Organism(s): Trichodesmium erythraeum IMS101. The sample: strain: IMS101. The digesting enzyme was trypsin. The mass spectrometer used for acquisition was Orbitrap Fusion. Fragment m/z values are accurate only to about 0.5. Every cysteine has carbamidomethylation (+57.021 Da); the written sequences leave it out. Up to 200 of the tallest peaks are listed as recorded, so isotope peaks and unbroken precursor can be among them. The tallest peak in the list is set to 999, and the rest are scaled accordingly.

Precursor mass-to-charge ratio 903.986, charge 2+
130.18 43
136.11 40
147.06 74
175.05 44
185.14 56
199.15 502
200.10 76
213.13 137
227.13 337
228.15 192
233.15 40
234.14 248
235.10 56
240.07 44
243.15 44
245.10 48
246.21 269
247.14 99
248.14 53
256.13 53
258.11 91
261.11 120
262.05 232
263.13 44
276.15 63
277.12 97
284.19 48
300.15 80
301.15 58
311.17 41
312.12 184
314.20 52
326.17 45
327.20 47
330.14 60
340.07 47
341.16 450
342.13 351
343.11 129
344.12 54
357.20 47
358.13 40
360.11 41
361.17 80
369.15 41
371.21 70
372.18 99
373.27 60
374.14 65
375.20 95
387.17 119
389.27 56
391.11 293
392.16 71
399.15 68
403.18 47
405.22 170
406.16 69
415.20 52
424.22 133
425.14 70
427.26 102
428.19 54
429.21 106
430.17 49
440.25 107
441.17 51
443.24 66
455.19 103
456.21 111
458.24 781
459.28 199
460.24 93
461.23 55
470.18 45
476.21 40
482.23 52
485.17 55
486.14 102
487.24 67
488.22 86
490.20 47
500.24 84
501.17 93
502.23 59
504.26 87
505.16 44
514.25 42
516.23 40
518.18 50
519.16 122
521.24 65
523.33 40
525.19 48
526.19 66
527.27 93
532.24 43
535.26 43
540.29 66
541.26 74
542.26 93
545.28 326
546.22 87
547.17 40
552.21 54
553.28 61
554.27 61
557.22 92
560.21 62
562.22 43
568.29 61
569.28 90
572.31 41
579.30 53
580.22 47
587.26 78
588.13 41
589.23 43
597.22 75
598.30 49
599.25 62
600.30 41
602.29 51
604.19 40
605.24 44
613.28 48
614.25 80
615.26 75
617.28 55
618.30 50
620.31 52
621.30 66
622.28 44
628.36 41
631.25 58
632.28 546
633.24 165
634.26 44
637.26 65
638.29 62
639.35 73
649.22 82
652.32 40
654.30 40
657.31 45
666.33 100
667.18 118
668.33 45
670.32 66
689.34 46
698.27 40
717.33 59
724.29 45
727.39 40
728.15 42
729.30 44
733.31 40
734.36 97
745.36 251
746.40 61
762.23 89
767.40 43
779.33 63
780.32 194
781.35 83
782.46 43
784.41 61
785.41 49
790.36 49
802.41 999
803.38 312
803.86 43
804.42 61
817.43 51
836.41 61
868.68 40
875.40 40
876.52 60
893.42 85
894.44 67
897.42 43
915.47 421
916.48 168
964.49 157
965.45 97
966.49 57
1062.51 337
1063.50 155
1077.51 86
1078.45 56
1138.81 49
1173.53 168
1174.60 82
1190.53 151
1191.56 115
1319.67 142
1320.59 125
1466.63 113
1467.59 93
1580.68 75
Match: LINFEQFLGLSSPDVK
Probability correct: 0.99
PTMs: none
Elemental formula: C84H131N19O25
Calculated mass: 1805.9564 Da
Share of listed intensity explained: 42%
Bonds covered: 13 of 15
Protein match: Methyltransferase type 11 (Tery_1479, Q115Q6)
Position in protein: 406-421
Protein's organism: Trichodesmium erythraeum
Interpreted peaks:
y1	147.06
y2	246.21
y3	361.17
y4	458.24
y5	545.28
y6	632.28
y8	802.41
y9	915.47
y10	1062.51
y11	1190.53
y12	1319.67
y13	1466.63
y14	1580.68
b2	227.13
b3	341.16
b4	488.22
b5	617.28
y4-H2O	440.25
y5-H2O	527.27
y6-H2O	614.25
y8-H2O	784.41
y9-H2O	897.42
y11-NH3	1173.53
b4-H2O	470.18
b5-H2O	599.25
b7-NH3	875.40
a2	199.15
a6	717.33
b6 or y7	745.36
y4 iso1	459.28
y5 iso1	546.22
y6 iso1	633.24
y8 iso1	803.38
y9 iso1	916.48
y10 iso1	1063.50
y11-NH3 iso1	1174.60
y11 iso1	1191.56
y12 iso1	1320.59
y13 iso1	1467.59